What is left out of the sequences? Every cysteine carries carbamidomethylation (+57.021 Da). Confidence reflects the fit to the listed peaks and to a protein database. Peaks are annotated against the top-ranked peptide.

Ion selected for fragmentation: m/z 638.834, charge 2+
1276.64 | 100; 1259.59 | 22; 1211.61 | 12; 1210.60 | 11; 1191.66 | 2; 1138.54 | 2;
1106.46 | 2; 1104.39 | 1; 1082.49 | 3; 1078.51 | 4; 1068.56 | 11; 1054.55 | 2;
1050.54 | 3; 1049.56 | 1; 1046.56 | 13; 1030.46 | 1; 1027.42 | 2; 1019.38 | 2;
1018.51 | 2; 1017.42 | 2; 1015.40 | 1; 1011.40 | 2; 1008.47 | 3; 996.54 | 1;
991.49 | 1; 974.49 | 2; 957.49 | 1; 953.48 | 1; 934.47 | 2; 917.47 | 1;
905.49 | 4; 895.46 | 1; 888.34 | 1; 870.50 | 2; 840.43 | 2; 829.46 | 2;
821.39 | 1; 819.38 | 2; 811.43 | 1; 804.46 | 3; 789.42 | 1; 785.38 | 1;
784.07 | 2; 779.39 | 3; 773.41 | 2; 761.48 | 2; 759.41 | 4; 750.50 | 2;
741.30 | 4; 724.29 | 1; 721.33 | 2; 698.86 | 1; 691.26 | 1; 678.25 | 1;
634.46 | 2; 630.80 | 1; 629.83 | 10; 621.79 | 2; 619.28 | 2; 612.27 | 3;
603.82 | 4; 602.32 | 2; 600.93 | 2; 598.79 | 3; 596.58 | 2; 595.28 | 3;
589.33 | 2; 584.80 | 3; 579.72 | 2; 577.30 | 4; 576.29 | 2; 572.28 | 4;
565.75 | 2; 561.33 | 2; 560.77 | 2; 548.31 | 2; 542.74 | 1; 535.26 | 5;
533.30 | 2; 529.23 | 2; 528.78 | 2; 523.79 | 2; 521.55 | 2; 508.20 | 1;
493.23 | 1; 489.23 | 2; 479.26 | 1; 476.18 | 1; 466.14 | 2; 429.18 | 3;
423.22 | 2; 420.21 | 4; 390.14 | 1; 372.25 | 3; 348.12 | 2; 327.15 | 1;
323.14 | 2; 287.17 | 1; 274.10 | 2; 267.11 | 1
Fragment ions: 420.21 -> y4, 533.30 -> y5 +L, 804.46 -> y8 +GTL, 905.49 -> y9 +T, 1068.56 -> y10 +Y, 287.17 -> y3-H2O, 1050.54 -> y10-H2O, 629.83 -> precursor-H2O++
Best candidate: AHYTGTLLDGTK
Probability: 0.90
Mods: none | Molecular formula: C56H89N15O19 | Share of listed intensity explained: 11% | Bond coverage: 5 of 11 | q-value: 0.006 | Neutral mass: 1275.653 Da

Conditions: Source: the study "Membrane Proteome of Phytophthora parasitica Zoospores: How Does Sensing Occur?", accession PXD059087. Organism: Phytophthora nicotianae. Sample details: material: zoospore flagella membrane fraction; time: zoospore stage; medium: V8 liquid medium, then 2% water agar for 7 days, zoospores released in water; extract: membrane-enriched (Mem-PER), SDS-PAGE gel band in-gel tryptic digest. Digestion enzyme: trypsin. The data come from timsTOF Pro.